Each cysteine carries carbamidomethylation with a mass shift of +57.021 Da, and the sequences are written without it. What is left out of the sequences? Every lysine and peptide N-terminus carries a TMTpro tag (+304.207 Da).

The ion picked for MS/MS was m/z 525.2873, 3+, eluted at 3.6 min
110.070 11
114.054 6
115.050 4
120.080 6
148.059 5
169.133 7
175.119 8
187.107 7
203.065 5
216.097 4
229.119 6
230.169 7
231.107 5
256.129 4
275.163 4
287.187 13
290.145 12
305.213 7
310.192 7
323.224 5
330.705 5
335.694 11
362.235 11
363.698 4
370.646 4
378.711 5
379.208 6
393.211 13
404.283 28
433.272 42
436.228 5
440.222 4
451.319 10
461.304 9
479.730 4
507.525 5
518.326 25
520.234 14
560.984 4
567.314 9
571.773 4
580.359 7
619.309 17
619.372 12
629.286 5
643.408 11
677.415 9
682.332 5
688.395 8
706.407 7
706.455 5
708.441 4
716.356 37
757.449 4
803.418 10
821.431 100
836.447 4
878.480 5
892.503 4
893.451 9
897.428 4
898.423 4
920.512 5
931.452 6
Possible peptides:
* GAPLNTPVTEDR | very high
Mods: only the fixed ones
Formula: C61[13C]7H113N17[15N]2O23
Monoisotopic mass: 1572.8432 Da
Mass error: -2.0 ppm
Matched intensity: 27%
Observed mass: 1572.840 Da
What each peak is: y1 (175.12), y2 (290.15), y4 (520.23), y5 (619.31), y6 (716.36), y8 (931.45), b1 (362.24), b2 (433.27), b4 (643.41), b5 (757.45), cleaved tag (305.21)

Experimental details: Species of origin: Homo sapiens. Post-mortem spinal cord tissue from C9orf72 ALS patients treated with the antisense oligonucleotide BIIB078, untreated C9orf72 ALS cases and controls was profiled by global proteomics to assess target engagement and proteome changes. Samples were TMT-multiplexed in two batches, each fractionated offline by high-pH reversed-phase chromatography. Sample details: run type: fraction series; material: spinal cord tissue; extract: high-pH reversed-phase peptide fraction; fraction: 57. The proteins were cleaved with trypsin. Fragmentation by HCD; spectra measured on Orbitrap Astral.